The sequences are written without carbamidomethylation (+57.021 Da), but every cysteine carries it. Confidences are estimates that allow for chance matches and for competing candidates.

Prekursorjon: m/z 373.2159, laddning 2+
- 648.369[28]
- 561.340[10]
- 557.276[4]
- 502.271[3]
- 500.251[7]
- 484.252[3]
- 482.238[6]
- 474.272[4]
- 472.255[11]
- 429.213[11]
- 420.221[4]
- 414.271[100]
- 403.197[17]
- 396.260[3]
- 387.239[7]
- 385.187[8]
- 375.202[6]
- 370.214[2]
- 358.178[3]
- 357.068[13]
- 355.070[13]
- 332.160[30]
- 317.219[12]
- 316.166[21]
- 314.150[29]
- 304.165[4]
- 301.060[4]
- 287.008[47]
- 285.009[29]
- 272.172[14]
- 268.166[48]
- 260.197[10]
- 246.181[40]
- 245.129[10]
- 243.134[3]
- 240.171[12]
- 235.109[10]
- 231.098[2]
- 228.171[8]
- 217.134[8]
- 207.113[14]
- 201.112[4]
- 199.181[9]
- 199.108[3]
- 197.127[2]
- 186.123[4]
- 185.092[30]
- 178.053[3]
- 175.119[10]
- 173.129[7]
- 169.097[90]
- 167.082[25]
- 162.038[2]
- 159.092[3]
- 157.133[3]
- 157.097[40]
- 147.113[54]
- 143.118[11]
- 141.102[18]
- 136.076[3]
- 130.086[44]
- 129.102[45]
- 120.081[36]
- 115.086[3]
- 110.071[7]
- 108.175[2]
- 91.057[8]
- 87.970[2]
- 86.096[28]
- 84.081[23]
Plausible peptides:
1. PSFPAVK, secure
Mods: none
Chemical formula: C36H56N8O9
Calculated mass: 744.4170 Da
Mass error: +0.3 ppm
Share of listed intensity explained: 73%
Cleavages seen: 6 of 6
Ions assigned:
m/z 84.081: immonium K-NH3
m/z 120.081: immonium F
m/z 129.102: y1-H2O
m/z 130.086: y1-NH3
m/z 141.102: int. PA-CO
m/z 147.113: y1
m/z 157.097: a2
m/z 167.082: b2-H2O
m/z 169.097: int. PA
m/z 185.092: b2
m/z 207.113: int. SF-CO
m/z 217.134: int. FP-CO
m/z 228.171: y2-H2O
m/z 235.109: int. SF
m/z 245.129: int. FP
m/z 246.181: y2
m/z 268.166: int. PAV
m/z 304.165: a3
m/z 314.150: b3-H2O
m/z 316.166: int. FPA
m/z 317.219: y3
m/z 332.160: b3
m/z 396.260: y4-H2O
m/z 403.197: int. SFPA
m/z 414.271: y4
m/z 429.213: b4
m/z 472.255: a5
m/z 482.238: b5-H2O
m/z 500.251: b5
m/z 561.340: y5
m/z 648.369: y6

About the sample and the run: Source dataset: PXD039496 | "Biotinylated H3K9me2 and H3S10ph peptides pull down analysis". This one is from Mus musculus. Sample conditions: strain: EGFP-SSC cell line; material: spermatogonial stem cell lysate; treatment: H3K9me2 peptide bait; time: 48 h differentiation co-culture; extract: biotin-streptavidin peptide pull-down, on-bead digest. Enzyme: trypsin. The instrument was Orbitrap Fusion Lumos. Fragments with a clear isotope pattern were recalculated as singly charged ions.